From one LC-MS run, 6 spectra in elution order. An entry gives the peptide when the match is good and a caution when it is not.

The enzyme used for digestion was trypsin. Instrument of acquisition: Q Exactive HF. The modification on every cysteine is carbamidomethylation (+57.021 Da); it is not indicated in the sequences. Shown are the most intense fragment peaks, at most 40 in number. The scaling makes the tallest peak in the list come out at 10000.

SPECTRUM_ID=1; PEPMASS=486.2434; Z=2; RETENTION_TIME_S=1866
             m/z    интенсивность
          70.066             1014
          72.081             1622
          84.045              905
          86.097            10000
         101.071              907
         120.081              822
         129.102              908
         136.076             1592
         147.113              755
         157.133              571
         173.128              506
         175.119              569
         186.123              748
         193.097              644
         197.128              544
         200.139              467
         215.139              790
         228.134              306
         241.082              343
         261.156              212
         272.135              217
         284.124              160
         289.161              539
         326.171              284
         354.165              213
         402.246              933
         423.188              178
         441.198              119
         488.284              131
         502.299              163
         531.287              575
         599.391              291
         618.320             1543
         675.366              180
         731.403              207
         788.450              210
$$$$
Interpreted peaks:
- 175.119: y1 +R
- 289.161: y2 +N
- 402.246: y3 +I
- 531.287: y4 +E
- 618.320: y5 +S
- 731.403: y6 +I
- 241.082: b2 +[Gln->pyro-Glu]-QE
- 354.165: b3 +I
- 441.198: b4 +S
- 272.135: y2-NH3
- 423.188: b4-H2O
- 84.045: a1
- 326.171: a3
- 200.139: internal IN-CO
- 228.134: internal IN
- 86.097: imm L/I
- 101.071: imm Q
Best candidate: [Gln->pyro-Glu]-QEISEINR, probability 99%
Formula: C40H66N12O16; Matched intensity: 61%; Precursor neutral mass: 970.472 Da

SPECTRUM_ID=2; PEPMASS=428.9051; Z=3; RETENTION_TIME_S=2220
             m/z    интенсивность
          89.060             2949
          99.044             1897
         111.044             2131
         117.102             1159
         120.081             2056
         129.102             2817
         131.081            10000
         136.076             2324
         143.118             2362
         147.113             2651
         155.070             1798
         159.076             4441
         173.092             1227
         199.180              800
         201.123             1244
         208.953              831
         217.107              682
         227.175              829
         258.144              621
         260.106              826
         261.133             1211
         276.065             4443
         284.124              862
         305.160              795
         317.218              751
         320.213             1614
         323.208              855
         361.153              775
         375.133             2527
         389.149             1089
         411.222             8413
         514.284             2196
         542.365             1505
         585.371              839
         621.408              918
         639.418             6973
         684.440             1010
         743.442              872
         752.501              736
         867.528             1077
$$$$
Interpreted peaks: no ion series assigned
Best candidate: unidentified
Precursor neutral mass: 1283.693 Da

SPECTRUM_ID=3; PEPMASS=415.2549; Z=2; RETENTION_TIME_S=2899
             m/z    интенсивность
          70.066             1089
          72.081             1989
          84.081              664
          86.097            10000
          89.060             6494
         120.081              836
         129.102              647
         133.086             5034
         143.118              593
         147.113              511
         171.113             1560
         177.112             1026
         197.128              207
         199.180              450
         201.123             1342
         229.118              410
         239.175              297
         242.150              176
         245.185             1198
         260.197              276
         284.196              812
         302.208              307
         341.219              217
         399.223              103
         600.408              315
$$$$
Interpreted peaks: no ion series assigned
Best candidate: not identified
Precursor neutral mass: 828.495 Da

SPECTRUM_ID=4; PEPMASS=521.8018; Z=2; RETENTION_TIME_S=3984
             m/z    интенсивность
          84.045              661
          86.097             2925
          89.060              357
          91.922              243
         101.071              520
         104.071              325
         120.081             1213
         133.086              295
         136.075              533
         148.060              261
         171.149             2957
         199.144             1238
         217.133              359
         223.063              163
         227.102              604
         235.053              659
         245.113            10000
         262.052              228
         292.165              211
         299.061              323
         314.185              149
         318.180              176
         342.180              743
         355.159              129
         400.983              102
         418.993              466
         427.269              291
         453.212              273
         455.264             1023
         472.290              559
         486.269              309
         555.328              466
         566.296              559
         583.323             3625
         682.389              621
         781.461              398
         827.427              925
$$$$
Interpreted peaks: no ion series assigned
Best candidate: unassigned
Precursor neutral mass: 1041.589 Da

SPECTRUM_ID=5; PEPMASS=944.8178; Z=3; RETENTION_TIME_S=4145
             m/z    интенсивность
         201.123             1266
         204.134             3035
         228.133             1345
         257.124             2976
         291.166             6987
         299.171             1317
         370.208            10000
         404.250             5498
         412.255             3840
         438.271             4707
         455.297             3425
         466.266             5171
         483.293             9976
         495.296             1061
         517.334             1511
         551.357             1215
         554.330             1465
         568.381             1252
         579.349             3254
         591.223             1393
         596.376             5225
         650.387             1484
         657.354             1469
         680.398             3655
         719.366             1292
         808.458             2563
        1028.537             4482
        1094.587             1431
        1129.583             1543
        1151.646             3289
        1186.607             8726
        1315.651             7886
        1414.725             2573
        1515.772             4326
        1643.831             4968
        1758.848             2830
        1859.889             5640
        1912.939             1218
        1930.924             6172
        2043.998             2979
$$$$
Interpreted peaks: no ion series assigned
Best candidate: unidentified
Precursor neutral mass: 2831.432 Da

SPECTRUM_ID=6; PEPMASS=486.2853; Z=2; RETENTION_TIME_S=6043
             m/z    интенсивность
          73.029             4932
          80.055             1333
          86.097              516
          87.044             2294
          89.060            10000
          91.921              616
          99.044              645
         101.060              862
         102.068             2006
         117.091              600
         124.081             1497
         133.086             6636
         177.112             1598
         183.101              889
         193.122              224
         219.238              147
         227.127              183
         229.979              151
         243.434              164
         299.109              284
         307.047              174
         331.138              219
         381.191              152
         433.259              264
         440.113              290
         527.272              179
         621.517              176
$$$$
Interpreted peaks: no ion series assigned
Best candidate: no peptide assigned
Precursor neutral mass: 970.556 Da